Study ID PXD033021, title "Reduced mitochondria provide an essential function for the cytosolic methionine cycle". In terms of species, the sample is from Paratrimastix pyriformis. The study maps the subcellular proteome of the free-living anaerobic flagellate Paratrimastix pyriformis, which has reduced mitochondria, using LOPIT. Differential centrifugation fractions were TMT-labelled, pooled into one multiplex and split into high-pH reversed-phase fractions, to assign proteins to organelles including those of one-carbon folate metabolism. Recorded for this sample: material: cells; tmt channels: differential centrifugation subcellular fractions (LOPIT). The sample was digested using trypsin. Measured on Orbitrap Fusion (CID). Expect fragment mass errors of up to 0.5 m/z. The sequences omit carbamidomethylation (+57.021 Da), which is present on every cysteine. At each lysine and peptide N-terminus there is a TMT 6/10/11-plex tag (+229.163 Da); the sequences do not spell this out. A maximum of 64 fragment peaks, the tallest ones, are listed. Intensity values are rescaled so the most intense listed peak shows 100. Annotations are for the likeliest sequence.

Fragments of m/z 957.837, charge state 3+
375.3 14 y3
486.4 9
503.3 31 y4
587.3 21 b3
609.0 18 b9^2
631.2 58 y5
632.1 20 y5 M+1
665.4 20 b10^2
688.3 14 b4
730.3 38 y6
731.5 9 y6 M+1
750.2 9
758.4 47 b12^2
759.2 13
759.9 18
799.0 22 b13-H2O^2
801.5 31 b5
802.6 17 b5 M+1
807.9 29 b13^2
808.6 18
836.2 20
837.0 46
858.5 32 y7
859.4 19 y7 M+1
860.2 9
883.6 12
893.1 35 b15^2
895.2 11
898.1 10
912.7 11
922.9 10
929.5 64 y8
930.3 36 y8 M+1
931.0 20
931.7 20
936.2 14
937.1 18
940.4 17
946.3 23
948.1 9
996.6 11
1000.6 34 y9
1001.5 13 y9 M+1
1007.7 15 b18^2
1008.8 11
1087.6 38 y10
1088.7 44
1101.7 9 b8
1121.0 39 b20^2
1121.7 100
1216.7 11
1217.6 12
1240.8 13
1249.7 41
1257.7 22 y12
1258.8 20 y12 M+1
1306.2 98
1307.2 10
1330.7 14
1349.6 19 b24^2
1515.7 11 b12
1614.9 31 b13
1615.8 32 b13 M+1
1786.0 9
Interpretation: DEITIEGNDIDAVGLSAAQVQQISR
How sure: 0.99
Mods: only the fixed ones; Formula: C118[13C]4H204N33[15N]O45; Theoretical neutral mass: 2870.4824 Da; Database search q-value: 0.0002; Organism: Paratrimastix pyriformis